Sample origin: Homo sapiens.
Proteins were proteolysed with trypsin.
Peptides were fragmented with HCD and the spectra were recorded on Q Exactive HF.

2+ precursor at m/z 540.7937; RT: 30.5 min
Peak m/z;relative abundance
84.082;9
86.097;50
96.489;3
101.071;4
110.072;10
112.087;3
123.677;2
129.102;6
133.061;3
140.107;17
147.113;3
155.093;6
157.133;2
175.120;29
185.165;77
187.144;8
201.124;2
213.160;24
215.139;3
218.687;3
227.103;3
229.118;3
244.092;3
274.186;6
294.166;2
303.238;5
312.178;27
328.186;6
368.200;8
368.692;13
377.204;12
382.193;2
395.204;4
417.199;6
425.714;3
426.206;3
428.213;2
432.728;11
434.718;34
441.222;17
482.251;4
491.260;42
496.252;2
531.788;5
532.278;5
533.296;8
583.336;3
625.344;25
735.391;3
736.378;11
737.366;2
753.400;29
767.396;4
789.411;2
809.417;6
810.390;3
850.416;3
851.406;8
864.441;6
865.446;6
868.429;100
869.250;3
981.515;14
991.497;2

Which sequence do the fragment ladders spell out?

A neutral mass of 1079.573 Da follows from the precursor at m/z 540.7937 with charge 2+.

Series: y; read from: C-terminus; start: water plus a proton (19.018):
y1 175.120: +156.102 = R
y2 312.178: +137.058 = H
y3 441.222: +129.044 = E
y ion 625.344: +184.122 = a gap consistent with A + L/I
y ion 753.400: +128.056 = Q
y ion 868.429: +115.029 = D
y ion 981.515: +113.086 = L/I
Gap between the last y ion and the whole peptide (MH+): 99.07 = V

b fragments, read from the N-terminus, starting with one proton (1.007):
b2 213.160: +212.153 = a gap consistent with L/I + V
b3 328.186: +115.026 = D

Partial sequence: VLDQ{184.122}EHR. L is written for L/I.

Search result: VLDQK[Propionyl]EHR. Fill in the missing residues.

K[Propionyl] weighs 184.121, for the gap of 184.122.
Peptide mass: 1079.572 Da (calculated).

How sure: probable, 90%
Assignments: 86.097 = Imm-L/I, 101.071 = Imm-Q, 110.072 = Imm-H, 112.087 = Imm-R-NH3, 175.120 = y1, 185.165 = a2, 201.124 = LD-CO internal, 213.160 = b2, 229.118 = LD internal, 244.092 = DQ internal, 294.166 = y2-H2O, 312.178 = y2, 328.186 = b3, 368.200 = y5-H2O++, 368.692 = y5-NH3++, 377.204 = y5++, 425.714 = y6-H2O++, 426.206 = y6-NH3++, 428.213 = DQK[Propionyl] internal, 434.718 = y6++, 441.222 = y3, 482.251 = y7-H2O++, 491.260 = y7++, 531.788 = precursor-H2O++, 532.278 = precursor-NH3++, 625.344 = y4, 735.391 = y5-H2O, 736.378 = y5-NH3, 753.400 = y5, 850.416 = y6-H2O, 851.406 = y6-NH3, 868.429 = y6, 981.515 = y7